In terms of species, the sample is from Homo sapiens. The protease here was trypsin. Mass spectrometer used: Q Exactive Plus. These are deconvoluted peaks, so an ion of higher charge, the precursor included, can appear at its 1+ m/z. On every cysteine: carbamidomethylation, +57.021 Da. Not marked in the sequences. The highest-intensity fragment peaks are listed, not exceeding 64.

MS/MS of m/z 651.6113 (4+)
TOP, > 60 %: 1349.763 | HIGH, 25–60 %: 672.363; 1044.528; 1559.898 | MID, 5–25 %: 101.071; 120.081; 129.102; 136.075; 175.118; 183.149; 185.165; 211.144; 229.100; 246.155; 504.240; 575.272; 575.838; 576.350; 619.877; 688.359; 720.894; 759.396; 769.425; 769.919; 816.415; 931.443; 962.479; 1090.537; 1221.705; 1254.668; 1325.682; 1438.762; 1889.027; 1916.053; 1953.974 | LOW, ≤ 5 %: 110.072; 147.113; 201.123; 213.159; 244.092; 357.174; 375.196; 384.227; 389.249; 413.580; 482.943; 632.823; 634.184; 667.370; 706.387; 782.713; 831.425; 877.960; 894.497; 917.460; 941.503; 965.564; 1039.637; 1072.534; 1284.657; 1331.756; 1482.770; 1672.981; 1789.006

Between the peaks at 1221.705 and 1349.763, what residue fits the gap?
Difference 128.058, in line with glutamine (Q) (residue mass 128.059).

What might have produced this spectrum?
{"IKVGRPSNIGQAQPIIDQLAEEAR": 0.98}

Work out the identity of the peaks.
{"175.12": "y1", "246.16": "y2", "375.20": "y3", "504.24": "y4", "575.27": "y5", "688.36": "y6", "816.42": "y7", "931.44": "y8", "1044.53": "y9", "1254.67": "y11", "575.84": "b11++", "384.23": "b11+++", "1221.71": "b12", "1349.76": "b13", "482.94": "b14+++", "1559.90": "b15", "1672.98": "b16", "894.50": "b17++", "1916.05": "b18", "1331.76": "b13-H2O", "183.15": "PI-CO internal", "211.14": "PI internal", "244.09": "DQ internal", "357.17": "IDQ internal", "101.07": "immonium Q"}

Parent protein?
Poly(U)-binding-splicing factor PUF60 (PUF60, Q9UHX1), residues 200 to 223.

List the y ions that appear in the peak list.
y1, y2, y3, y4, y5, y6, y7, y8, y9 and y11.